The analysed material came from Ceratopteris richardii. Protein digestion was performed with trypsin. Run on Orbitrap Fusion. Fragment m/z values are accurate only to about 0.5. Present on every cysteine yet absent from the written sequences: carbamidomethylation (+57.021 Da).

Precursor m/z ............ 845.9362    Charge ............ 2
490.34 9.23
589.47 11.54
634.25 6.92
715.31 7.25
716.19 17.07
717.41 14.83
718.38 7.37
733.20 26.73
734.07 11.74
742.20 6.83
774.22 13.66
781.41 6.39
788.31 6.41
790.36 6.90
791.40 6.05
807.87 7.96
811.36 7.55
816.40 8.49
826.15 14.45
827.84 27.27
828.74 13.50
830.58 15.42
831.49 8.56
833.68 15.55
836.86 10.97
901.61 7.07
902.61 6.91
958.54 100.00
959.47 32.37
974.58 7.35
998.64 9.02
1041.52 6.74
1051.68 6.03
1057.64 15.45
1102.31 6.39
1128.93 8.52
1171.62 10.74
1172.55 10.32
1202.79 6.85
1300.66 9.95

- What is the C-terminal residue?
  K (lysine).

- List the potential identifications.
  NFEENVGALQVELTK
Confidence: firm, 99%

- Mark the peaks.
    958.54 y9
  959.47 y9 isotope
  733.20 b6
  716.19 b6-NH3
  1057.64 y10
  830.58 y7
  717.41 y6
  734.07 b6 isotope
  589.47 y5
  836.86 p-H2O^2+
  1171.62 y11
  1300.66 y12
  490.34 y4
  831.49 y7 isotope
  718.38 y6 isotope
  974.58 b9
  715.31 b6-H2O
  901.61 y8
  634.25 b5
  790.36 b7

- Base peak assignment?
  Ion: y9. m/z: 958.54. Corresponds to the last 9 residues (GALQVELTK), charge 1+.